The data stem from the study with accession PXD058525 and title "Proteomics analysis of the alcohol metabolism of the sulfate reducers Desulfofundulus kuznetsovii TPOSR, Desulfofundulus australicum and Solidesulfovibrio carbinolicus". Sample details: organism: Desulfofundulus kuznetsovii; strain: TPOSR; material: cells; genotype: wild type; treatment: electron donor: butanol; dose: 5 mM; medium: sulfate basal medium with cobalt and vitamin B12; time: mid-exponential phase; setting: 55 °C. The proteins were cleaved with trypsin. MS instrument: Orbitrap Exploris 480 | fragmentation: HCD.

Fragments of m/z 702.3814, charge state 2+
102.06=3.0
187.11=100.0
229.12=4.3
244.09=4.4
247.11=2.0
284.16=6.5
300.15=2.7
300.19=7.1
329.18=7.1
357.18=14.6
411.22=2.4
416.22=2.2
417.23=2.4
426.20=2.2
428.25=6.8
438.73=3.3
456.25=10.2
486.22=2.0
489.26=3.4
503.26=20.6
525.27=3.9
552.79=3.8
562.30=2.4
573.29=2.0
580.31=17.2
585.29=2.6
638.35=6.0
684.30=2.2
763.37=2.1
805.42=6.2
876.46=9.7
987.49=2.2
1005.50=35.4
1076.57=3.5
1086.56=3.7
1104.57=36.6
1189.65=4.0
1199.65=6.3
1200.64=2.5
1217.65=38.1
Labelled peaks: y2 (187.11), y3 (300.19), b5 (580.31), b8 (805.42), b9 (876.46), b9++ (438.73), b10 (1005.50), b10++ (503.26), b11 (1104.57), b11++ (552.79), b12 (1217.65), b5-H2O (562.30), b10-H2O (987.49), b11-H2O (1086.56), internal LD (229.12), internal AEV (300.15), internal PGAAE (426.20), internal PGAAEV (525.27), imm E (102.06)
Suggested sequence: ILDHTPGAAEVLPA [high]
Formula: C63H102N16O20
Monoisotopic mass: 1402.7456 Da
Error: +1.9 ppm
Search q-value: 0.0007
Order taken from the database: I1-T5, P6-A8, P13-A14